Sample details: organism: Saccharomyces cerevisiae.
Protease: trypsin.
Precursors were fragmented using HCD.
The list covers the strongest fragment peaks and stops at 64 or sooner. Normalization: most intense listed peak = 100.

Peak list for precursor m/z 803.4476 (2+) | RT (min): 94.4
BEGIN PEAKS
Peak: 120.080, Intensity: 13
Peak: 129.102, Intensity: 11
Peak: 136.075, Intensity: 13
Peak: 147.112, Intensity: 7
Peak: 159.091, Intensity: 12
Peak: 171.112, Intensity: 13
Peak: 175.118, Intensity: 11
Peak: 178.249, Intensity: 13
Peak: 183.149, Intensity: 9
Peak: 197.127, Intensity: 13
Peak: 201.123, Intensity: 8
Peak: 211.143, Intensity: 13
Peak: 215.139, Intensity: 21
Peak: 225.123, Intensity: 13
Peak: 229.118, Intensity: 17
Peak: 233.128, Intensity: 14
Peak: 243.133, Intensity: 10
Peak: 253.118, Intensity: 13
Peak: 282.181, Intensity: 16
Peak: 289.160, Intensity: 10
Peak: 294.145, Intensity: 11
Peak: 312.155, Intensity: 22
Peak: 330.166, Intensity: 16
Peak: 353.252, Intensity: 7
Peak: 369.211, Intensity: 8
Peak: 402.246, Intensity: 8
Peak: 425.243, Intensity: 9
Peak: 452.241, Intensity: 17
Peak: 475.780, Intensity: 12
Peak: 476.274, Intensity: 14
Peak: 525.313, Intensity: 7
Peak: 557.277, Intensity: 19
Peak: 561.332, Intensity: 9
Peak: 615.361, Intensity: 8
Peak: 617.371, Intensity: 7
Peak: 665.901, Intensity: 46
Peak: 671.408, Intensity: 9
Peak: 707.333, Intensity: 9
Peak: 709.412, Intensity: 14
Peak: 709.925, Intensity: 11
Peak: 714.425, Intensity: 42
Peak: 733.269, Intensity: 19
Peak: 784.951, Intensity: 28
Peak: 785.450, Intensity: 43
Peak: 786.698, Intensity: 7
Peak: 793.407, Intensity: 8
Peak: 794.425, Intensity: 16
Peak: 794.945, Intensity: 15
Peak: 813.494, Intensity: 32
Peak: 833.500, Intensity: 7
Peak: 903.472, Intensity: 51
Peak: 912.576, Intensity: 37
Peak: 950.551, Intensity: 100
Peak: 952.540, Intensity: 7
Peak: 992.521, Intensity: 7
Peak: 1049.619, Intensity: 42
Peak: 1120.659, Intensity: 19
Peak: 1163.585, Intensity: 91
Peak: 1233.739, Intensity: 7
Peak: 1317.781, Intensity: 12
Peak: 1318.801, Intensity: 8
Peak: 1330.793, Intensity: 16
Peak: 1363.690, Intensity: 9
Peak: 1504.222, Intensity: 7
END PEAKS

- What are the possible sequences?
  GMSPLAVHVVNVLGGR
Confidence: secure, 99%

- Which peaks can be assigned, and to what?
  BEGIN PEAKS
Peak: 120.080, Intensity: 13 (none)
Peak: 129.102, Intensity: 11 (none)
Peak: 136.075, Intensity: 13 (none)
Peak: 147.112, Intensity: 7 (none)
Peak: 159.091, Intensity: 12 (none)
Peak: 171.112, Intensity: 13 (none)
Peak: 175.118, Intensity: 11 (y1)
Peak: 178.249, Intensity: 13 (none)
Peak: 183.149, Intensity: 9 (none)
Peak: 197.127, Intensity: 13 (none)
Peak: 201.123, Intensity: 8 (none)
Peak: 211.143, Intensity: 13 (none)
Peak: 215.139, Intensity: 21 (none)
Peak: 225.123, Intensity: 13 (none)
Peak: 229.118, Intensity: 17 (none)
Peak: 233.128, Intensity: 14 (none)
Peak: 243.133, Intensity: 10 (none)
Peak: 253.118, Intensity: 13 (none)
Peak: 282.181, Intensity: 16 (int. PLA)
Peak: 289.160, Intensity: 10 (y3)
Peak: 294.145, Intensity: 11 (none)
Peak: 312.155, Intensity: 22 (none)
Peak: 330.166, Intensity: 16 (none)
Peak: 353.252, Intensity: 7 (none)
Peak: 369.211, Intensity: 8 (int. SPLA)
Peak: 402.246, Intensity: 8 (y4)
Peak: 425.243, Intensity: 9 (none)
Peak: 452.241, Intensity: 17 (none)
Peak: 475.780, Intensity: 12 (y9++)
Peak: 476.274, Intensity: 14 (none)
Peak: 525.313, Intensity: 7 (y10++)
Peak: 557.277, Intensity: 19 (b6)
Peak: 561.332, Intensity: 9 (none)
Peak: 615.361, Intensity: 8 (y6)
Peak: 617.371, Intensity: 7 (y12++)
Peak: 665.901, Intensity: 46 (y13++)
Peak: 671.408, Intensity: 9 (none)
Peak: 707.333, Intensity: 9 (none)
Peak: 709.412, Intensity: 14 (y14++)
Peak: 709.925, Intensity: 11 (none)
Peak: 714.425, Intensity: 42 (y7)
Peak: 733.269, Intensity: 19 (none)
Peak: 784.951, Intensity: 28 (none)
Peak: 785.450, Intensity: 43 (none)
Peak: 786.698, Intensity: 7 (none)
Peak: 793.407, Intensity: 8 (b8)
Peak: 794.425, Intensity: 16 (none)
Peak: 794.945, Intensity: 15 (none)
Peak: 813.494, Intensity: 32 (y8)
Peak: 833.500, Intensity: 7 (none)
Peak: 903.472, Intensity: 51 (none)
Peak: 912.576, Intensity: 37 (none)
Peak: 950.551, Intensity: 100 (y9)
Peak: 952.540, Intensity: 7 (none)
Peak: 992.521, Intensity: 7 (none)
Peak: 1049.619, Intensity: 42 (y10)
Peak: 1120.659, Intensity: 19 (y11)
Peak: 1163.585, Intensity: 91 (none)
Peak: 1233.739, Intensity: 7 (y12)
Peak: 1317.781, Intensity: 12 (none)
Peak: 1318.801, Intensity: 8 (none)
Peak: 1330.793, Intensity: 16 (y13)
Peak: 1363.690, Intensity: 9 (none)
Peak: 1504.222, Intensity: 7 (none)
END PEAKS

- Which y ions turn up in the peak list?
  y1, y3, y4, y6, y7, y8, y9, y10, y11, y12, y13 and y14.

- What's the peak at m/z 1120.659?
  Ion: y11. m/z: 1120.659. Corresponds to the last 11 residues (AVHVVNVLGGR), charge 1+.

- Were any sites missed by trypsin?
  No, none.

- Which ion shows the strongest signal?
  m/z 950.551, ion y9, the last 9 residues (HVVNVLGGR), charge 1+.